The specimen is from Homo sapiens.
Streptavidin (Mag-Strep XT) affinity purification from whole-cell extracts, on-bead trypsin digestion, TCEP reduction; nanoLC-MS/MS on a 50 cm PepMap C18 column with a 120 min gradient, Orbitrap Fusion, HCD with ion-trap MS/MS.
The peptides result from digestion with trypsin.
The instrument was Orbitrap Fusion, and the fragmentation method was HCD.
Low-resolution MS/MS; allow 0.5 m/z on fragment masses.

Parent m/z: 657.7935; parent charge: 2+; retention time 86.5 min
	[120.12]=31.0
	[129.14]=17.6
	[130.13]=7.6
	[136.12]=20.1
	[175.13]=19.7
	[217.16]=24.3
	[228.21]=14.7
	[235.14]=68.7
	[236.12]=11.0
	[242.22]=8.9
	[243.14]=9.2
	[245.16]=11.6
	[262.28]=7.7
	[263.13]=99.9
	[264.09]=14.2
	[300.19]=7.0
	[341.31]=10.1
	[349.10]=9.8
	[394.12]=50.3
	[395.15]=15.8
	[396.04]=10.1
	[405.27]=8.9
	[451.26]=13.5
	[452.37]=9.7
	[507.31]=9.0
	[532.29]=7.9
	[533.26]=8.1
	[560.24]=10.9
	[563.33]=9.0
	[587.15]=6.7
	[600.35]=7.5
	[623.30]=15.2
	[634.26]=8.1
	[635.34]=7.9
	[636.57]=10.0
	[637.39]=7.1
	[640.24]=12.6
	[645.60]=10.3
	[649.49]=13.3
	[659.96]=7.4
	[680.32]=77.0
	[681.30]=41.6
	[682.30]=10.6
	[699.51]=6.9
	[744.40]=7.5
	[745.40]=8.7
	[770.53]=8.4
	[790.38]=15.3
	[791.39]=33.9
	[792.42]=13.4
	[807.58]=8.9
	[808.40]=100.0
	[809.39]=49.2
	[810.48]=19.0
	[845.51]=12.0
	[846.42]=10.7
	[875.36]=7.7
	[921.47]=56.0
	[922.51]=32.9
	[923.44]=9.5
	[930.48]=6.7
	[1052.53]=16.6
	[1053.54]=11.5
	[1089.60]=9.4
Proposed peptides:
#1 DFMIQGGDFT[Formyl]R, probability 0.85
#2 none of these, probability 0.15
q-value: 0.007
Source protein: Peptidyl-prolyl cis-trans isomerase B (PPIB, P23284)
Organism: Homo sapiens
Order not shown by the fragments: G7-D8, F9-T10
Marked peaks:
imm(F)	120.12
y1	175.13
a2	235.14
b2-H2O	245.16
b2	263.13
b3	394.12
b3 13C	395.15
y3	451.26
b4	507.31
y10^2	600.35
y5	623.30
b5	635.34
y6	680.32
y6 13C	681.30
y7-H2O	790.38
y7-NH3	791.39
y7-NH3 13C	792.42
y7	808.40
y7 13C	809.39
y8	921.47
y8 13C	922.51
y9	1052.53
y9 13C	1053.54